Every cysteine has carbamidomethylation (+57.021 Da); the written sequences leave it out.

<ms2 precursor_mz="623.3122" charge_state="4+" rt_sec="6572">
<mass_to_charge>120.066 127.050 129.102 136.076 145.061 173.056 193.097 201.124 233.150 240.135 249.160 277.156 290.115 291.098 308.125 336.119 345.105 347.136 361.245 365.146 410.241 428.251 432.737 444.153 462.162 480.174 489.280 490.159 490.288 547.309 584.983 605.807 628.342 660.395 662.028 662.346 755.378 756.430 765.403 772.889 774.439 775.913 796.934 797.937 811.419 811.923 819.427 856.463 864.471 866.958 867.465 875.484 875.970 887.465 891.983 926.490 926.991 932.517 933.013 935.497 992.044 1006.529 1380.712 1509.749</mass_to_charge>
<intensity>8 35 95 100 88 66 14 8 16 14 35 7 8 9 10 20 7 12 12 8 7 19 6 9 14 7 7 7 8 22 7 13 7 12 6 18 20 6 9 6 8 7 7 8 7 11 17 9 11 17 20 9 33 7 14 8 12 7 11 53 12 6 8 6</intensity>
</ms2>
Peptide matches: {"DGN[Deamidated]GYISAAELRHVMTNLGEKLT": "fairly high"}
Formula: C106H172N30O37S
Calculated mass: 2489.2220 Da
Precursor mass error: -0.9 ppm
Share of listed intensity explained: 54%
Backbone bonds with an ion: 16 of 22
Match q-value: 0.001
Observed mass: 2489.220 Da
Peak assignments: 120.066: y1 +T | 233.150: y2 +L | 361.245: y3 +K | 490.288: y4 +E | 547.309: y5 +G | 660.395: y6 +L | 774.439: y7 +N | 875.484: y8 +T | 1006.529: y9 +M | 756.430: y13++ | 856.463: y15++ +AE | 891.983: y16++ +A | 935.497: y17++ +S | 992.044: y18++ +I | 173.056: b2 +DG | 345.105: b4 +N[Deamidated]G | 926.490: y17-H2O++ | 926.991: y17-NH3++ | 490.159: b5-H2O | 145.061: a2 | 201.124: internal IS | 249.160: internal YI-CO | 277.156: internal YI | 336.119: internal N[Deamidated]GY | 347.136: internal MTN | 428.251: internal LGEK | 136.076: Y immonium

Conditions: Cleaved with Asp-N. Tandem mass spectra were obtained on Orbitrap Exploris 480 by means of HCD fragmentation.